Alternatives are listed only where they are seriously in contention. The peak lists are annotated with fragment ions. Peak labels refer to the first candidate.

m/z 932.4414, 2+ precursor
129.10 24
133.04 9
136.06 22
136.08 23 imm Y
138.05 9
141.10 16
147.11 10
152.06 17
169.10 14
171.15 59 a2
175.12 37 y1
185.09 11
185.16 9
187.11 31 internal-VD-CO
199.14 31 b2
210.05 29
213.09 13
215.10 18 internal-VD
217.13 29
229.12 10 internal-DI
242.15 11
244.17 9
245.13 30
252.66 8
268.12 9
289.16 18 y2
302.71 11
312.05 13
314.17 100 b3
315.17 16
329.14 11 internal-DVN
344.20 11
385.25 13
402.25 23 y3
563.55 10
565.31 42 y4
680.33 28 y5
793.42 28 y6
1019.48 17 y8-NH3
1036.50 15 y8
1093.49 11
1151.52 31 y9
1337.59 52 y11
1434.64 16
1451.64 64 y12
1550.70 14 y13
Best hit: VVDVNGEDQDIDYLNR
Reliability: 99%
Monoisotopic mass: 1862.8646 Da
Precursor mass error: +1.9 ppm
Share of listed intensity explained: 63%
Cleavages seen: 12 of 15
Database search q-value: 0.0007
Source protein: Lamin-1 (lmn-1, Q21443)
Location: 420-435
Taxon: Caenorhabditis elegans
Neutral mass: 1862.868 Da

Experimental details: The study's record names Caenorhabditis elegans and Homo sapiens. Digestion was done with trypsin. MS/MS on Q Exactive HF, fragmentation by HCD.